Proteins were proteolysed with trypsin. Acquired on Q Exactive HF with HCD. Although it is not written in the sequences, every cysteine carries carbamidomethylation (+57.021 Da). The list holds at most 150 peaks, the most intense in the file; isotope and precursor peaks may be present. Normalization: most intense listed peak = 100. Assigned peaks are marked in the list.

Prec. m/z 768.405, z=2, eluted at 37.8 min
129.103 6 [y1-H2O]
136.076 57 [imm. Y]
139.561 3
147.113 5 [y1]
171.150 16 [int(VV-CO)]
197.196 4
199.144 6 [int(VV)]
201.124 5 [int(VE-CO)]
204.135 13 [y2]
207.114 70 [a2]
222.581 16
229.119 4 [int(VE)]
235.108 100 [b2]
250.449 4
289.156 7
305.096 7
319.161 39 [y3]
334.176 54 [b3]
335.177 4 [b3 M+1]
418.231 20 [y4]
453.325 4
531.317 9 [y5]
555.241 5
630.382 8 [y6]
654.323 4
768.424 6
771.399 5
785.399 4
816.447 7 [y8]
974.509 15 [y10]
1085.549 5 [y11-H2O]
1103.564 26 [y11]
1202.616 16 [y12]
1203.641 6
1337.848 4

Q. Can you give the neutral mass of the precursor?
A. That works out to 1534.795 Da: (m/z − 1.00728) × 2.

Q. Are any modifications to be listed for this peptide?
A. Yes, this peptide has deamidation on N13.

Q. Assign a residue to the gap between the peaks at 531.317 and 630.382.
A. The separation is 99.065, consistent with valine (V) at residue mass 99.068.

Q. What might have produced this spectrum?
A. AYVVEGTGEVLVN(deam)GK
Conf.: very strong, 99%

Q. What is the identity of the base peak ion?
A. m/z 235.108 is due to b2, that is, the first 2 residues (AY), charge 1+.